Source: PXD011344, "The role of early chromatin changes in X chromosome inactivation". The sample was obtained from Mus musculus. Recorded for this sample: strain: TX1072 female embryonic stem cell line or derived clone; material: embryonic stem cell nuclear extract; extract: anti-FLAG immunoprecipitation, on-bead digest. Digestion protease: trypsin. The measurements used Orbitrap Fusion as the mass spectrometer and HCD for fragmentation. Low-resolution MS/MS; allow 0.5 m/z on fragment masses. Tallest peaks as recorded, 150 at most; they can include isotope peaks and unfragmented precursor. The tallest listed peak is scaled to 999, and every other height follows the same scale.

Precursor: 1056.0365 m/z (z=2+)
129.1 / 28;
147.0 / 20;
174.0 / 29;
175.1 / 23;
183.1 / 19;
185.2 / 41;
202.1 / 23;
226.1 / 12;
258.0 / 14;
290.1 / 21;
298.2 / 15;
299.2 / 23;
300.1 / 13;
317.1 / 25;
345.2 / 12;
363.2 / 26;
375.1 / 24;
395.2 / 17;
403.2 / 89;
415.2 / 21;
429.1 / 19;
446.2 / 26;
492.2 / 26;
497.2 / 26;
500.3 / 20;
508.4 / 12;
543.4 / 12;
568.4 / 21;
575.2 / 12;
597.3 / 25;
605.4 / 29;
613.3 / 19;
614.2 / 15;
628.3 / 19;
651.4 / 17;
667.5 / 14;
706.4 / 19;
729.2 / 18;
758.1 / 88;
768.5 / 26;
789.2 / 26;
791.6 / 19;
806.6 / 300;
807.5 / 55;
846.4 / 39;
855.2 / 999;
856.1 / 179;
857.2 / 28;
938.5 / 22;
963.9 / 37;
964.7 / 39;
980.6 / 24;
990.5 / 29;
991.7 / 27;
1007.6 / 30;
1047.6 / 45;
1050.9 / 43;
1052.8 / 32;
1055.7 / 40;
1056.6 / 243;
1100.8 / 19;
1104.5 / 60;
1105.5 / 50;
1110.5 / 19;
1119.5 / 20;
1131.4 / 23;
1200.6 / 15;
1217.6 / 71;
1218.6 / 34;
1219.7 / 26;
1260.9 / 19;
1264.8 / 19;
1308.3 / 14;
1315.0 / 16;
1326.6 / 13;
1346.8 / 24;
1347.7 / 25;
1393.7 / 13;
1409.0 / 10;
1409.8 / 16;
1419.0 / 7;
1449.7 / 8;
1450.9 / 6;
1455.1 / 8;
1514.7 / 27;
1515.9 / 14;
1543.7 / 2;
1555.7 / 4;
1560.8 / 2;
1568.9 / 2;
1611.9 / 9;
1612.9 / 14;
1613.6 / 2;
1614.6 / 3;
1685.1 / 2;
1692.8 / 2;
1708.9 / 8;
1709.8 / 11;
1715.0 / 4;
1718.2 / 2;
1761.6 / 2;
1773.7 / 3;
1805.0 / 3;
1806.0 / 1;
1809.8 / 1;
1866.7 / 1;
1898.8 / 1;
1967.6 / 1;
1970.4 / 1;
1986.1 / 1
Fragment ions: 855.2 -> y18++; 806.6 -> y17++; 403.2 -> b3; 758.1 -> y16++; 1217.6 -> y13; 1104.5 -> y12; 1105.5 -> y12 13C; 185.2 -> b2; 846.4 -> y8; 963.9 -> y19++; 1218.6 -> y13 13C; 1007.6 -> b9; 129.1 -> y1-H2O; 1514.7 -> y16; 446.2 -> y4; 1347.7 -> y14 13C; 597.3 -> b5; 317.1 -> y3; 1346.8 -> y14; 375.1 -> a3; 299.2 -> y3-H2O; 1515.9 -> y16 13C
Best candidate: IAW(diox)PPPAELGGSGSALEEGIK
Posterior probability: 0.90
Other candidates: none close
Molecular formula: C94H147N23O32 | Bonds covered: 10 of 20 | From protein: LIM domain and actin-binding protein 1 (Lima1, Q9ERG0) | Measured neutral mass: 2110.058 Da | Order not fixed by the main ion series: I1-A2, P6-A7, G10-G13, S14-E17, G19-K21